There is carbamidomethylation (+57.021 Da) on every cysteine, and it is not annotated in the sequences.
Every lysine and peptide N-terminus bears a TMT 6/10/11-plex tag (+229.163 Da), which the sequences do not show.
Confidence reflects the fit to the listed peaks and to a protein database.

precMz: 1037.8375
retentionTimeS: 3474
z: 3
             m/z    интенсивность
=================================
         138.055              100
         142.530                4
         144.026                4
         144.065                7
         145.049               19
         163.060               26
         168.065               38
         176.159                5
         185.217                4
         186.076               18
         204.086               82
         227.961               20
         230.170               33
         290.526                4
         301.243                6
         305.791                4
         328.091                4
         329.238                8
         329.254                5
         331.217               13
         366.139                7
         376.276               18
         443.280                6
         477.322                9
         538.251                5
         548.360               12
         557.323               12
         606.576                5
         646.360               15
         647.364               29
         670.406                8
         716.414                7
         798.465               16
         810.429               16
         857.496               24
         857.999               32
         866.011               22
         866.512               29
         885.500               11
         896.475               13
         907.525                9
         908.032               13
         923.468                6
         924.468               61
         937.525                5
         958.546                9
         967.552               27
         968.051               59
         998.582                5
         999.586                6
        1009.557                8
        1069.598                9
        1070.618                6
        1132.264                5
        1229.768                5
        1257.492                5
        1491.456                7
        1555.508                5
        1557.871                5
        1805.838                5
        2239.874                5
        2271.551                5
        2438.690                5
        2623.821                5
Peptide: VNNLQSIAN(HexNAc2Hex6)ATK picked at isotope +2
Conf.: 90%
PTMs: an N-glycan of composition HexNAc2Hex6 on N9
Formula: C121[13C]8H219N21[15N]2O63
Calculated monoisotopic mass: 3108.4849 Da
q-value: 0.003
Source protein: Laminin subunit beta-1 (LanB1, P11046)
Precursor neutral mass: 3110.491 Da (M+2 peak)
Residues the ladder does not order: A8-N9
Annotation: 138.055 is oxonium HexNAc fragment; 204.086 is oxonium HexNAc; 968.051 is Y1++ M+1; 168.065 is oxonium HexNAc-2H2O; 230.170 is tag ion; 866.512 is Y0++ M+1; 967.552 is Y1++; 857.496 is a6; 866.011 is Y0++; 376.276 is y1; 186.076 is oxonium HexNAc-H2O; 798.465 is b5; 557.323 is b3; 548.360 is y3; 885.500 is b6; 477.322 is y2; 670.406 is b4; 329.238 is b1; 716.414 is y5-NH3; 366.139 is oxonium HexHexNAc; 144.065 is oxonium HexNAc fragment; 301.243 is a1; 443.280 is b2; 999.586 is b7 M+1; 998.582 is b7

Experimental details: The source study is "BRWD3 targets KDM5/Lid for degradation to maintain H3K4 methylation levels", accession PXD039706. Species: Drosophila melanogaster. Recorded for this sample: material: embryos; time: 18-24 h after egg laying; extract: anti-HA immunoprecipitation; mixed conditions: BRWD3-HA IP and Oregon-R control IP, 3 replicates each. enzyme=trypsin. Note that the data were acquired on Orbitrap Fusion with HCD fragmentation.